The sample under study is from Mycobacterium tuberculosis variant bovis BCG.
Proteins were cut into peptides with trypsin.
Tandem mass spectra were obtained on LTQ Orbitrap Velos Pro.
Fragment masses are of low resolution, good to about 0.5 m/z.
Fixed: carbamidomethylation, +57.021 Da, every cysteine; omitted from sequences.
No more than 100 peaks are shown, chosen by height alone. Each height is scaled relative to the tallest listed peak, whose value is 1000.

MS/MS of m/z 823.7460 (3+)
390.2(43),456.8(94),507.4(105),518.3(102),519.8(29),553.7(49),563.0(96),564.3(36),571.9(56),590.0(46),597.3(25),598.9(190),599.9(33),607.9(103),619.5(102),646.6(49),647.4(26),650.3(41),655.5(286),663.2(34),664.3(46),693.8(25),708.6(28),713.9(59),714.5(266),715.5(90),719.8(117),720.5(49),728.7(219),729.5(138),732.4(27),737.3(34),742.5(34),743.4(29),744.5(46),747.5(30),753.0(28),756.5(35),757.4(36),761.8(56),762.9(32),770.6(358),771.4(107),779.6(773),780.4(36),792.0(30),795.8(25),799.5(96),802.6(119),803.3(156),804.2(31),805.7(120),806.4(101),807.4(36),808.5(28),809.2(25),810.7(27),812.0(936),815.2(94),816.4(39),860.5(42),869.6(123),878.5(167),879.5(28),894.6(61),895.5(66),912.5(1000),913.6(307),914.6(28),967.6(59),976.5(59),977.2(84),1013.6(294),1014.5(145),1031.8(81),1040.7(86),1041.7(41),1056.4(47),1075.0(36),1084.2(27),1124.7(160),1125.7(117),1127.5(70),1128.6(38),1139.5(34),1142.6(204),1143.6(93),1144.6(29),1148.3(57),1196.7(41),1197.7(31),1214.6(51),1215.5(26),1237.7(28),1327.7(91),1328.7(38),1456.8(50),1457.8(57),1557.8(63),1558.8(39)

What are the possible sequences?
ELQNENKAEASIETPTPVQSQR - confident

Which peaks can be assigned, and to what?
390.2: y3, 518.3: y4, 714.5: y6, 912.5: y8, 456.8: y8++, 1013.6: y9, 507.4: y9++, 1142.6: y10, 1127.5: b10, 564.3: b10++, 1214.6: b11, 607.9: b11++, 1327.7: b12, 1456.8: b13, 728.7: b13++, 1557.8: b14, 779.6: b14++, 878.5: b16++, 976.5: b18++, 1040.7: b19++, 1084.2: b20++, 894.6: y8-H2O, 895.5: y8-NH3, 1124.7: y10-H2O, 597.3: b5-NH3, 598.9: b11-H2O++, 655.5: b12-H2O++, 719.8: b13-H2O++, 770.6: b14-H2O++, 869.6: b16-H2O++, 1031.8: b19-H2O++, 619.5: y11-H2O++ or y17+++, 715.5: y6 isotope, 913.6: y8 isotope, 1014.5: y9 isotope, 1125.7: y10-H2O isotope, 1128.6: b10 isotope, 1143.6: y10 isotope, 1215.5: b11 isotope, 1328.7: b12 isotope, 1457.8: b13 isotope, 1558.8: b14 isotope